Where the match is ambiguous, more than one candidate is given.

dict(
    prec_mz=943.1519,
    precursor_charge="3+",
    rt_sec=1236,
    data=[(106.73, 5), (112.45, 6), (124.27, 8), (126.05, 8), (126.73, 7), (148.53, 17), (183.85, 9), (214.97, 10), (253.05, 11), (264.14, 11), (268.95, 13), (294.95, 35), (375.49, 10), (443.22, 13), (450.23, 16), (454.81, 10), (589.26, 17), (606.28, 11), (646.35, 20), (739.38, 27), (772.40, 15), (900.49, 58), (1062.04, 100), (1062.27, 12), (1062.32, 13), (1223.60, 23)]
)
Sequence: AASNVYVPPAPSPVPPNPGDPGRVENTK (0.60); or none of these (0.40)
Peak identities: {"b5": 443.22, "internal PPAPS": 450.23, "b6-17": 589.26, "b6": 606.28, "y14^2": 739.38, "y8": 900.49, "y21^2": 1062.04}

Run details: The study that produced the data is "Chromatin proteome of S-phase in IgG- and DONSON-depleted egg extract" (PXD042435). This sample is of Xenopus laevis origin. Experimental condition: material: egg extract replicating chromatin; fraction: band 04. The sample was digested using trypsin. For these measurements the instrument was Orbitrap Fusion Lumos.